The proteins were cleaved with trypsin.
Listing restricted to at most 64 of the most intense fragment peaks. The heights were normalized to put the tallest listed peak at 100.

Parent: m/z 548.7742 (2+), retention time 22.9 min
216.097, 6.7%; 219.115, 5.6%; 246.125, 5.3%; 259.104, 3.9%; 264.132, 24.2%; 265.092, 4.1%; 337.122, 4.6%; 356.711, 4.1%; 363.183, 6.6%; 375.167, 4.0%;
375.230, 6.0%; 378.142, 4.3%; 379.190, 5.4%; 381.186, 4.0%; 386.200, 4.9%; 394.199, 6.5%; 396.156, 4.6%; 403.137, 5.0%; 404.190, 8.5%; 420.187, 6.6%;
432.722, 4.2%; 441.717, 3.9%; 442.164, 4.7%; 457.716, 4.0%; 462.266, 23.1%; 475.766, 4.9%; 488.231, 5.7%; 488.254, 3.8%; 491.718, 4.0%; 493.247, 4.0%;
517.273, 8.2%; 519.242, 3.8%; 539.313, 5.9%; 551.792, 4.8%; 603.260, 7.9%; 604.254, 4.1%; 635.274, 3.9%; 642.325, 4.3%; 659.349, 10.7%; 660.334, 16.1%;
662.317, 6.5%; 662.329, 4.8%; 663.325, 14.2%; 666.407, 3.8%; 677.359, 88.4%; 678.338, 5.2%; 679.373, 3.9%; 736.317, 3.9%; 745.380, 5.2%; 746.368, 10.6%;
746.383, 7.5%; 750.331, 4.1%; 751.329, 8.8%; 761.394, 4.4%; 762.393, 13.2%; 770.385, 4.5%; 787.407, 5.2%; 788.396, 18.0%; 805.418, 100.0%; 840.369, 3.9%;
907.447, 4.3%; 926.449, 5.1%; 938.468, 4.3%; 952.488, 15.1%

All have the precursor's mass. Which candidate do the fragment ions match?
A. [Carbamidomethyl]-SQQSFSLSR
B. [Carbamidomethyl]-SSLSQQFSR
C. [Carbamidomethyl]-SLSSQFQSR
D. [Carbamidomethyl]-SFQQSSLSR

D, namely [Carbamidomethyl]-SFQQSSLSR. How many b and y ions does each candidate match? 4 for A, 1 for B, 1 for C and 7 for D.

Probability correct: 85%
What each peak is:
* 216.097 = QS internal
* 264.132 = a2
* 375.230 = y3
* 394.199 = y7-18^2
* 404.190 = FQQ internal
* 420.187 = b3
* 462.266 = y4
* 635.274 = b5
* 659.349 = y6-18
* 660.334 = y6-17
* 677.359 = y6
* 787.407 = y7-18
* 788.396 = y7-17
* 805.418 = y7
* 952.488 = y8